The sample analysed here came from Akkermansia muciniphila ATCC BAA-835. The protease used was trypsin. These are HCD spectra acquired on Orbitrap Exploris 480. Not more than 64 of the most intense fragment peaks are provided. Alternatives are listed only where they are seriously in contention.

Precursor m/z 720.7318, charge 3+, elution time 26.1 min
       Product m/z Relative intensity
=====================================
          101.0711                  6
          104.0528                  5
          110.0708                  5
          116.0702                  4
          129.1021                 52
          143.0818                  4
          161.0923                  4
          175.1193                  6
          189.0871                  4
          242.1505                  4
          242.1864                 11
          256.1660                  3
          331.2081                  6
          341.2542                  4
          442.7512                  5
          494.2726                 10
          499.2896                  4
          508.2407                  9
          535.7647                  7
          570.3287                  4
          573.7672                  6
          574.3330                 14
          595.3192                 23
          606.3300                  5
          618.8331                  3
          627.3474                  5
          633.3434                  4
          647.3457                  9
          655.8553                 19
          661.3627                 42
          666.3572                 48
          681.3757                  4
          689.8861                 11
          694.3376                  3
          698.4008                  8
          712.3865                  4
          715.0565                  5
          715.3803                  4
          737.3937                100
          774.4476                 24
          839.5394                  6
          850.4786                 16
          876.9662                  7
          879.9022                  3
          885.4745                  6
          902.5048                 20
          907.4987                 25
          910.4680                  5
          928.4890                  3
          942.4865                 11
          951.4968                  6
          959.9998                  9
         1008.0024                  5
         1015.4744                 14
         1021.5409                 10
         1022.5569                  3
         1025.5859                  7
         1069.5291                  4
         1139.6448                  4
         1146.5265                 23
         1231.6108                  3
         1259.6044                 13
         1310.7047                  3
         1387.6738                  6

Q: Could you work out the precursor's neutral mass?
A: Neutral mass: 2159.174 Da; formula: (m/z − 1.00728) × 3.

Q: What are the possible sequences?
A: IKVGKVDVDANNGLAATYGVR
Confidence in the match: almost certain

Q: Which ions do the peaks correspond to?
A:
143.0818 → int(AA)
175.1193 → y1
242.1505 → int(GLA)
242.1864 → b2
256.1660 → int(LAA)
331.2081 → y3
341.2542 → b3
494.2726 → y4
570.3287 → b11++
595.3192 → y5
618.8331 → b12-NH3++
627.3474 → b12++
647.3457 → b13-NH3++
655.8553 → b13++
666.3572 → y6
715.0565 → p-NH3+++
737.3937 → y7
839.5394 → b8
850.4786 → y8
907.4987 → y9
910.4680 → y18++
951.4968 → y19-NH3++
959.9998 → y19++
1021.5409 → y10
1139.6448 → b11
1310.7047 → b13
Probable co-eluting peptide: ASQQLRSEDMIQISGTVAAR, 3+, precursor 721.04. Ions: y6 574.3330, y7 661.3627, y8 774.4476, y9 902.5048, b9 1015.4744, b10 1146.5265, b11 1259.6044